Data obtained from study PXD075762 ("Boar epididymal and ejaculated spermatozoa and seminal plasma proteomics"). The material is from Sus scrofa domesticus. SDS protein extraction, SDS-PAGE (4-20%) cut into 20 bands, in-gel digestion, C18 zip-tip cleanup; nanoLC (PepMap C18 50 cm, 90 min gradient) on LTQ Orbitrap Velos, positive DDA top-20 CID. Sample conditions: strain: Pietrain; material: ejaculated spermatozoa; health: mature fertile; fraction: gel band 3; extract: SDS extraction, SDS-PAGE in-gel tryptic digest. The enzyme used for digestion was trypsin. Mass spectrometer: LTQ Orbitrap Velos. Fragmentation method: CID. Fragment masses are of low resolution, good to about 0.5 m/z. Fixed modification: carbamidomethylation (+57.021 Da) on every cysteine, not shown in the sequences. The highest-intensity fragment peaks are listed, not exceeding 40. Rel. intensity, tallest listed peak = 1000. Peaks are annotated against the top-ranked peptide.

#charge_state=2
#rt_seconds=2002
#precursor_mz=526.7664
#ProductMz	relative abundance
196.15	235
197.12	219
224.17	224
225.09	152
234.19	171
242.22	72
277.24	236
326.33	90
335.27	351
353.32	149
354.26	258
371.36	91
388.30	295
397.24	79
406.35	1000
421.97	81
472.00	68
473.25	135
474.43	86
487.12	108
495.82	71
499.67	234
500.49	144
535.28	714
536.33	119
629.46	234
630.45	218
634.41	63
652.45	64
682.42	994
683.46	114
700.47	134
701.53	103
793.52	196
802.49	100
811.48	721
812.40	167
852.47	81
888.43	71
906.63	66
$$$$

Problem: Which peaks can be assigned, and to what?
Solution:
406.35,y4
682.42,y6
811.48,y7
535.28,y5
335.27,y3
388.30,y4-H2O
354.26,b3-NH3
224.17,b2-H2O
234.19,y2
812.40,y7 isotope
353.32,b3-H2O
700.47,b6-H2O
536.33,y5 isotope
683.46,y6 isotope
802.49,b7-NH3
371.36,b3
397.24,y7-H2O++
242.22,b2
888.43,b8-H2O

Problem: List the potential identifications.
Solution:
- QLEFEATSK 99%

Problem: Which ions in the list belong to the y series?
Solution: y2, y3, y4, y5, y6 and y7.

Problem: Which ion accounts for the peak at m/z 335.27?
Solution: Identity of m/z 335.27: y3 - the last 3 residues (TSK), charge 1+.

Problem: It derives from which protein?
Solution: SSD domain-containing protein (A0A8D0Z467), residues 343 to 351 (other genes whose proteins hold it: 14).

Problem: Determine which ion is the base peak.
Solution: The ion y4 accounts for m/z 406.35: the last 4 residues (ATSK), charge 1+.